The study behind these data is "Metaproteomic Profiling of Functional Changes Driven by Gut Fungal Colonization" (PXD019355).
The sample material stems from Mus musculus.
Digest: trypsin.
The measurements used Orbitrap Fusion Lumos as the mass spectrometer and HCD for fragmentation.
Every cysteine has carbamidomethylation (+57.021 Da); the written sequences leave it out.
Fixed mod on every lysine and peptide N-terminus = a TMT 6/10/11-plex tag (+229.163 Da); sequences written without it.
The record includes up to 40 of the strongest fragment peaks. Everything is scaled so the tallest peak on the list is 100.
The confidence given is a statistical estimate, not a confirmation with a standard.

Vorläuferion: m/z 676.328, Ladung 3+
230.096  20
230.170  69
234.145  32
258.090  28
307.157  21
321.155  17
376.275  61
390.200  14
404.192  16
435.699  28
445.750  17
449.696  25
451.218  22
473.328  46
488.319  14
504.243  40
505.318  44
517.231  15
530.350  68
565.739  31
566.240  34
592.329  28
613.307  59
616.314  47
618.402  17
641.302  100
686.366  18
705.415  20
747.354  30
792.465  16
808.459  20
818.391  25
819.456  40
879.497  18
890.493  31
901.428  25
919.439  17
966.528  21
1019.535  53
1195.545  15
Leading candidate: CNHPCYSAMFGPK (confidence 99%)
Theoretical neutral mass: 2025.9629 Da
Matched intensity: 53%
Cleavages seen: 10 of 12
Source protein: Cysteine-rich protein 1 (Crip1, P63254)
Protein positions: 52-64
Species: Mus musculus
Neutral mass: 2025.962 Da
Specificity: one end was not made by the enzyme
Residues whose order the peaks leave open: P4-C5, M9-F10
Peaks accounted for: 230.096 = int(PC-CO), 230.170 = tag ion, 258.090 = int(PC), 321.155 = b3++, 376.275 = y1, 390.200 = b1, 449.696 = b5++, 473.328 = y2, 504.243 = b2, 530.350 = y3, 565.739 = b7-H2O++, 566.240 = b7-H2O++ iso1, 613.307 = a3, 641.302 = b3, 808.459 = y5, 879.497 = y6, 966.528 = y7